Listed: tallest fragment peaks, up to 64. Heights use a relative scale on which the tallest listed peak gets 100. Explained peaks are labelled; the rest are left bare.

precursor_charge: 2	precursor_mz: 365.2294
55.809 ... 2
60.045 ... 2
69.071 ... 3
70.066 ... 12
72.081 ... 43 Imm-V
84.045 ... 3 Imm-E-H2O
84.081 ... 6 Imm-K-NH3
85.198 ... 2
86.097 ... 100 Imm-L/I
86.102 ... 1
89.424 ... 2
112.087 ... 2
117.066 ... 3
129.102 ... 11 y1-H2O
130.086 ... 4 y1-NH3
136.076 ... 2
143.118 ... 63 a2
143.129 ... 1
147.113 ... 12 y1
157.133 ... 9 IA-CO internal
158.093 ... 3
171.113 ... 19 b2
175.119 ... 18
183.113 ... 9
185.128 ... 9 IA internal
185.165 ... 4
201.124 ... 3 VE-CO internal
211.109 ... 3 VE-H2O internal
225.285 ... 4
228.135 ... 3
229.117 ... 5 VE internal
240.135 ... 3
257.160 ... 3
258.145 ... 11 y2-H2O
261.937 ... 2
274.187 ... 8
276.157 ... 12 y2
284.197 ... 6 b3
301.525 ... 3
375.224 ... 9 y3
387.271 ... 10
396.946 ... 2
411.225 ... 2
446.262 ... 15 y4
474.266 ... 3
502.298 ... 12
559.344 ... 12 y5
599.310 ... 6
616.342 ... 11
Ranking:
  AVIAVEK | 98%
Elemental formula: C33H60N8O10
Explained intensity: 72%
Bonds covered: 5 of 6
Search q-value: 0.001
Protein match: 4-hydroxy-3-methylbut-2-enyl diphosphate reductase (ispH, A0ABY6IAZ0)
Protein positions: 25-31
Order not fixed by the main ion series: A1-V2

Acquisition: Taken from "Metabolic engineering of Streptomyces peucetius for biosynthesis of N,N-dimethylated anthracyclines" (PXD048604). The biological source of the sample is Streptomyces peucetius subsp. caesius. Protein cleavage by trypsin. How were the spectra acquired? On Q Exactive HF, using HCD.